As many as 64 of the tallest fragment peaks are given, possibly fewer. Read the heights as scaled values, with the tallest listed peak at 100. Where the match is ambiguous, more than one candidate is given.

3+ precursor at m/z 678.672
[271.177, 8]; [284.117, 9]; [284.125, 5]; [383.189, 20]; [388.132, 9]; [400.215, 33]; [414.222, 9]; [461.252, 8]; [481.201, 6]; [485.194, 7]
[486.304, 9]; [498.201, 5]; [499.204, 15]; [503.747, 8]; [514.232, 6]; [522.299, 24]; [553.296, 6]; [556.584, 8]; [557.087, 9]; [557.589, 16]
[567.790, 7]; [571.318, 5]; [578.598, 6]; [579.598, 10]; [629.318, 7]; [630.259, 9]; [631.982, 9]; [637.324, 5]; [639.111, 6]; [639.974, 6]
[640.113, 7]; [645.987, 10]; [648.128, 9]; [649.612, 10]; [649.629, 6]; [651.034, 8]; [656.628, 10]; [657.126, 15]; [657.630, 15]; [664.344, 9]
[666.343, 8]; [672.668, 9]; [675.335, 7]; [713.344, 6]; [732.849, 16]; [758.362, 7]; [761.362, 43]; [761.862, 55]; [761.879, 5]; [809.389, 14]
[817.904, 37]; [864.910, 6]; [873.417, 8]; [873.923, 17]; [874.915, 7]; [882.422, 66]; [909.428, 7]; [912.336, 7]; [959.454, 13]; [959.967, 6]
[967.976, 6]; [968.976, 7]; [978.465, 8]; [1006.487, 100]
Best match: VK[+43.0058]EIGDTNKPGNTDFSIR
Match confidence: good, 90%
Modified residues: carbamylation on K2 | Theoretical neutral mass: 2033.0178 Da | Share of listed intensity explained: 61% | Observed mass: 2032.994 Da
Fragment annotation:
b2 271.177
b3-NH3 383.189
b3 400.215
int(PGNTD) 485.194
y9^2+ 503.747
y4 522.299
b5-NH3 553.296
y10^2+ 567.790
y5 637.324
parent-H2O^3+ 672.668
y12^2+ 675.335
y13^2+ 732.849
y14^2+ 761.362
y14^2+ isotope 761.862
y15-NH3^2+ 809.389
y15^2+ 817.904
b16-H2O^2+ 864.910
y16-H2O^2+ 873.417
y16-H2O^2+ isotope 873.923
y16^2+ 882.422
y8 909.428
y17-NH3^2+ 959.454
y17^2+ 967.976
y9 1006.487

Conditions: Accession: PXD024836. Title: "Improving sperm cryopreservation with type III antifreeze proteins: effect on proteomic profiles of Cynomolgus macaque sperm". Sample conditions: organism: Macaca fascicularis; material: sperm. Proteolysis: trypsin. What were the spectra measured on? timsTOF Pro.